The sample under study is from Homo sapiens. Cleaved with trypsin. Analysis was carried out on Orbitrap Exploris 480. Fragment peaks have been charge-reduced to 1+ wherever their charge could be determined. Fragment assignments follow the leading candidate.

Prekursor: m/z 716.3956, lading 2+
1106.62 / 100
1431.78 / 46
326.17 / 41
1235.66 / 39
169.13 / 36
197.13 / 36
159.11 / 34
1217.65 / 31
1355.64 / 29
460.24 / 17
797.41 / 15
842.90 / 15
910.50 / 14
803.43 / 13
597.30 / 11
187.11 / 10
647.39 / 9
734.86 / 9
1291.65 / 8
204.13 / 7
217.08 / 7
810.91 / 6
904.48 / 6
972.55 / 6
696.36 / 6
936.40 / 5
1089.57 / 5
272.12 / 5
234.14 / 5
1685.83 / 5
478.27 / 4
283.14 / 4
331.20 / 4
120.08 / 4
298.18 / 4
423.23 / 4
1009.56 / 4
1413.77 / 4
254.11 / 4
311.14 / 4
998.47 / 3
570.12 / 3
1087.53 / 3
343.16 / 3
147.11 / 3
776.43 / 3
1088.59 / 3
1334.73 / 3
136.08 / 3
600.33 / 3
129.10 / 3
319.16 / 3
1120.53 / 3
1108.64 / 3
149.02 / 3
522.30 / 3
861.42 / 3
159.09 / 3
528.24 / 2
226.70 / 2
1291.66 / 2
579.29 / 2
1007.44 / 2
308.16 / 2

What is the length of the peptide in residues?
Its length is 13 residues.

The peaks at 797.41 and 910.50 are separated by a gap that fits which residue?
The peaks are 113.09 apart, matching leucine or isoleucine (L/I) with residue mass 113.08.

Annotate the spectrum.
147.11 is y1 +K, 234.14 is y2 +S, 460.24 is y4 +PE, 597.30 is y5 +H, 696.36 is y6 +V, 797.41 is y7 +T, 910.50 is y8 +L, 1009.56 is y9 +V, 1106.62 is y10 +P, 1235.66 is y11 +E, 1334.73 is y12 +V, 197.13 is b2 +PV, 326.17 is b3 +E, 423.23 is b4 +P, 522.30 is b5 +V, 972.55 is b9, 129.10 is y1-H2O, 579.29 is y5-H2O, 1217.65 is y11-H2O, 308.16 is b3-H2O, 169.13 is a2, 298.18 is a3, 1431.78 is precursor, 217.08 is internal-ES, 647.39 is internal-PVLTVH

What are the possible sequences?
{"PVEPVLTVHPESK": 0.99}

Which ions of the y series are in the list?
y1, y2, y4, y5, y6, y7, y8, y9, y10, y11 and y12.

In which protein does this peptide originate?
Pinin (PNN, Q9H307), residues 541 to 553.

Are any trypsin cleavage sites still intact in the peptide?
Zero missed sites.

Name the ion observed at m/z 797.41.
The ion at m/z 797.41 is y7, corresponding to the last 7 residues (TVHPESK), charge 1+.